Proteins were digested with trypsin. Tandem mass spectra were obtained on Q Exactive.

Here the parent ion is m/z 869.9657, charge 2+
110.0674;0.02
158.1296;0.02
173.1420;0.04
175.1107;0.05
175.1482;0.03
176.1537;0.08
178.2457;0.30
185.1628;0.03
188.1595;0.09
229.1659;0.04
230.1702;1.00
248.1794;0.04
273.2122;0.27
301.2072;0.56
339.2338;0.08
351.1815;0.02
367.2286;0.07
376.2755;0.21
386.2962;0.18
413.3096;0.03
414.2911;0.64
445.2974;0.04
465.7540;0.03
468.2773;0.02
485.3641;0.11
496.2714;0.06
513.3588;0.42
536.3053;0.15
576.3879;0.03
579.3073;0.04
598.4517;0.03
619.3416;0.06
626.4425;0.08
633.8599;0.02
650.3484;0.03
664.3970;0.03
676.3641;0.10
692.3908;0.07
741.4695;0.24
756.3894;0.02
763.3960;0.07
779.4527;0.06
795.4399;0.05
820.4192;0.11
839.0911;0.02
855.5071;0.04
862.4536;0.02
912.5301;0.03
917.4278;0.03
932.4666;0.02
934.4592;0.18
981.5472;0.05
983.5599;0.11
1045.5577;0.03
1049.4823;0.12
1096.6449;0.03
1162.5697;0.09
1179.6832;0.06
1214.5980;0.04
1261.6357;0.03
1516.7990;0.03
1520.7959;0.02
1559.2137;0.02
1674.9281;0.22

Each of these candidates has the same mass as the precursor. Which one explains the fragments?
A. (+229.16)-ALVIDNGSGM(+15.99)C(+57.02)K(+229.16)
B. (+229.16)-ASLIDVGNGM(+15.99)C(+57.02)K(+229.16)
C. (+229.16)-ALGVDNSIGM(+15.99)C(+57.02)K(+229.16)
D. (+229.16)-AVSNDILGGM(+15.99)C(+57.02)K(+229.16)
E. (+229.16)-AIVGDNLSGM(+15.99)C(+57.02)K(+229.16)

Choice A ((+229.16)-ALVIDNGSGM(+15.99)C(+57.02)K(+229.16)). Ion types: b and y; matched: 9 for A, 3 for B, 4 for C, 3 for D and 6 for E.

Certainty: 0.99
Fragment matches:
* 376.2755 = y_1+
* 536.3053 = y_2+
* 301.2072 = b_1+
* 414.2911 = b_2+
* 513.3588 = b_3+
* 626.4425 = b_4+
* 741.4695 = b_5+
* 855.5071 = b_6+
* 912.5301 = b_7+
* 619.3416 = y_3-CH4SO+
* 676.3641 = y_4-CH4SO+
* 763.3960 = y_5-CH4SO+
* 820.4192 = y_6-CH4SO+
* 934.4592 = y_7-CH4SO+
* 1049.4823 = y_8-CH4SO+
* 1162.5697 = y_9-CH4SO+
* 1261.6357 = y_10-CH4SO+
* 981.5472 = b_8-H2O+
* 273.2122 = a_1+
* 386.2962 = a_2+
* 485.3641 = a_3+
* 598.4517 = a_4+
* 230.1702 = cleaved tag